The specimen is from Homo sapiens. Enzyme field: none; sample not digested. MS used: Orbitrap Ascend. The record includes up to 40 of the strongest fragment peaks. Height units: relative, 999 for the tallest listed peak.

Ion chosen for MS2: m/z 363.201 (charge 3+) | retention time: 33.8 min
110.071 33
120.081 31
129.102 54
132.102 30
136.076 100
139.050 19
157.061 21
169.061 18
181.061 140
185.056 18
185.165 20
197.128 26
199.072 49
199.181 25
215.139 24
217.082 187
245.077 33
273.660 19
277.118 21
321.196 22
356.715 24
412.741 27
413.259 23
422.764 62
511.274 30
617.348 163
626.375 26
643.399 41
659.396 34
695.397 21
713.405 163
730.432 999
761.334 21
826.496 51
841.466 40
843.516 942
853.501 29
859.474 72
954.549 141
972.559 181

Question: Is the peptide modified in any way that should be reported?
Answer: None.

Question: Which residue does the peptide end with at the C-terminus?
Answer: Residue: leucine or isoleucine (L/I).

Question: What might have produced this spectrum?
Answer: DELSRQRAL
Confidence: 99%
Competing matches: n/a

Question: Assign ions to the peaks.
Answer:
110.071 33 unassigned
120.081 31 unassigned
129.102 54 unassigned
132.102 30 y1
136.076 100 unassigned
139.050 19 unassigned
157.061 21 unassigned
169.061 18 unassigned
181.061 140 unassigned
185.056 18 unassigned
185.165 20 unassigned
197.128 26 unassigned
199.072 49 unassigned
199.181 25 unassigned
215.139 24 unassigned
217.082 187 a2
245.077 33 b2
273.660 19 unassigned
277.118 21 unassigned
321.196 22 unassigned
356.715 24 y6-H2O++
412.741 27 unassigned
413.259 23 y7-H2O++
422.764 62 unassigned
511.274 30 unassigned
617.348 163 unassigned
626.375 26 y5-NH3
643.399 41 y5
659.396 34 unassigned
695.397 21 unassigned
713.405 163 y6-NH3
730.432 999 y6
761.334 21 unassigned
826.496 51 y7-NH3
841.466 40 unassigned
843.516 942 y7
853.501 29 unassigned
859.474 72 unassigned
954.549 141 y8-H2O
972.559 181 y8